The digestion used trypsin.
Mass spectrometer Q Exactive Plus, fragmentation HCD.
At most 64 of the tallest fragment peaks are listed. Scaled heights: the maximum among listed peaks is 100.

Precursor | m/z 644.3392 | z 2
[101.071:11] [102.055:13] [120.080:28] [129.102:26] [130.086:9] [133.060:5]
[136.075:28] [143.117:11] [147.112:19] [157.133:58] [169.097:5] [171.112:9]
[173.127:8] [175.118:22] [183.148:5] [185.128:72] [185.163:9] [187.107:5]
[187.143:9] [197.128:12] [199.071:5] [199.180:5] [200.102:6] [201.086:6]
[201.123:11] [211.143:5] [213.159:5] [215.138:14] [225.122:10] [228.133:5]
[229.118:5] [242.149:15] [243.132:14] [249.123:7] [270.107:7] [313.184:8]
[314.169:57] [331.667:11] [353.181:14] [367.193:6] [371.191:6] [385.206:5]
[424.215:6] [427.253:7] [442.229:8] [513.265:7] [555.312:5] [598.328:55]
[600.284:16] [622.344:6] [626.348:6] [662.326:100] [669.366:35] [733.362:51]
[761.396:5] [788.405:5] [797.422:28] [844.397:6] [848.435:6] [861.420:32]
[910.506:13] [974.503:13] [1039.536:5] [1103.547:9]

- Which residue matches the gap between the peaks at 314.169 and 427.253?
  The spacing comes out at 113.084. That corresponds to leucine or isoleucine (L/I), residue mass 113.084.

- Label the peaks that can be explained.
  - 175.118: y1
- 662.326: y6
- 331.667: y6++
- 733.362: y7
- 861.420: y8
- 974.503: y9
- 1103.547: y10
- 185.128: b2
- 314.169: b3
- 427.253: b4
- 555.312: b5
- 626.348: b6
- 598.328: y6-CH4SO
- 669.366: y7-CH4SO
- 797.422: y8-CH4SO
- 844.397: y8-NH3
- 910.506: y9-CH4SO
- 157.133: a2
- 169.097: internal-AP
- 200.102: internal-QA
- 215.138: internal-LE-CO
- 225.122: internal-LE-H2O
- 242.149: internal-LQ
- 243.132: internal-LE
- 313.184: internal-LQA
- 353.181: internal-ELQ-H2O
- 371.191: internal-ELQ
- 442.229: internal-ELQA
- 101.071: immonium Q
- 102.055: immonium E

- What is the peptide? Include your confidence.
  ALELQAPGVM(+15.99)SR, 98%

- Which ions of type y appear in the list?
  y1, y6, y7, y8, y9 and y10.

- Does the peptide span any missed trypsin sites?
  No site was missed.

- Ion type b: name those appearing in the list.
  b2, b3, b4, b5 and b6.

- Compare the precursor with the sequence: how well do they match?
  Theory gives m/z 644.3399; the error is then -1.1 ppm.